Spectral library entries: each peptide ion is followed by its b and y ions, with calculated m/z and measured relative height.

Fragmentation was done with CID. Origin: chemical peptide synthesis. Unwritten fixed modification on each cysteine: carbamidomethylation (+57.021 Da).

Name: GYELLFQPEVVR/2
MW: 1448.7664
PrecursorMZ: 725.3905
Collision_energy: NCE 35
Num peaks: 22
221.092 3 b2
274.187 6 y2
350.135 7 b3
364.208 1 y6(2+)
373.256 3 y3
463.219 17 b4
494.285 1 y8(2+)
502.298 3 y4
550.827 2 y9(2+)
576.303 45 b5
599.351 100 y5
615.348 3 y10(2+)
727.410 1 y6
851.430 47 b7
874.478 97 y7
948.483 1 b8
987.562 21 y8
1077.525 1 b9
1100.646 7 y9
1176.594 8 b10
1229.689 1 y10
1275.662 6 b11

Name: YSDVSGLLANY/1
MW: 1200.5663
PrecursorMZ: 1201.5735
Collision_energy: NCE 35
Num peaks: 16
366.130 1 b3
367.161 1 y3
465.198 3 b4
480.245 4 y4
552.230 2 b5
593.329 4 y5
609.251 4 b6
650.351 10 y6
722.336 41 b7
737.383 20 y7
835.420 81 b8
836.451 10 y8
906.457 100 b9
951.478 5 y9
1020.500 95 b10
1038.510 5 y10

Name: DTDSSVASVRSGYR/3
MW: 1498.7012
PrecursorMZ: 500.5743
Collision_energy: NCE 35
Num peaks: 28
175.119 1 y1
198.106 1 y3(2+)
217.082 10 b2
319.672 1 y5(2+)
332.109 3 b3
338.182 1 y2
369.206 2 y6(2+)
395.204 1 y3
412.722 6 y7(2+)
419.141 3 b4
448.241 19 y8(2+)
482.236 10 y4
497.775 1 y9(2+)
506.173 1 b5
509.744 1 b10(2+)
541.291 12 y10(2+)
553.260 1 b11(2+)
584.807 33 y11(2+)
605.241 1 b6
638.337 1 y5
642.321 100 y12(2+)
663.302 1 b13(2+)
676.278 1 b7
692.844 1 y13(2+)
737.405 1 y6
763.310 1 b8
824.437 1 y7
895.474 1 y8

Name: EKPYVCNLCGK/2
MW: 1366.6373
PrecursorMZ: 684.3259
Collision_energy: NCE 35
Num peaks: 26
204.134 1 y2
258.145 2 b2
309.168 1 b5(2+)
355.198 1 b3
364.165 3 y3
376.165 1 y6(2+)
389.184 1 b6(2+)
425.699 1 y7(2+)
446.205 1 b7(2+)
477.249 2 y4
507.231 1 y8(2+)
518.261 4 b4
555.757 64 y9(2+)
591.292 5 y5
611.273 2 b10(2+)
617.329 3 b5
619.805 25 y10(2+)
751.323 17 y6
777.360 1 b6
850.391 9 y7
891.403 1 b7
1004.487 2 b8
1013.454 4 y8
1110.507 100 y9
1164.518 3 b9
1221.539 2 b10

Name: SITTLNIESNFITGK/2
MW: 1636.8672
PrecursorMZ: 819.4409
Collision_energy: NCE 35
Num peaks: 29
302.171 2 b3
305.182 25 y3
383.708 1 y7(2+)
403.219 2 b4
418.266 11 y4
448.230 1 y8(2+)
516.303 6 b5
561.793 1 y10(2+)
565.334 12 y5
618.335 3 y11(2+)
630.346 6 b6
668.859 5 y12(2+)
679.377 17 y6
719.383 40 y13(2+)
743.430 25 b7
766.409 40 y7
872.472 7 b8
895.452 100 y8
959.504 6 b9
1008.536 37 y9
1073.547 4 b10
1122.579 92 y10
1220.616 11 b11
1235.663 14 y11
1333.700 25 b12
1336.711 10 y12
1434.747 14 b13
1437.758 7 y13
1491.769 2 b14

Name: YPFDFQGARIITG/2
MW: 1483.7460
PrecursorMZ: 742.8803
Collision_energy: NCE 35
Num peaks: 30
261.123 5 b2
290.171 2 y3
344.211 1 y7(2+)
403.255 1 y4
408.192 5 b3
408.240 5 y8(2+)
481.775 1 y9(2+)
523.219 22 b4
539.288 1 y10(2+)
541.756 25 b9(2+)
559.356 24 y5
598.298 73 b10(2+)
612.822 5 y11(2+)
630.393 9 y6
654.840 100 b11(2+)
661.349 41 y12(2+)
670.287 10 b5
687.415 44 y7
705.364 36 b12(2+)
798.346 15 b6
815.473 25 y8
855.367 2 b7
926.404 5 b8
962.542 34 y9
1077.569 24 y10
1082.505 13 b9
1195.589 18 b10
1224.637 24 y11
1308.674 12 b11
1321.690 2 y12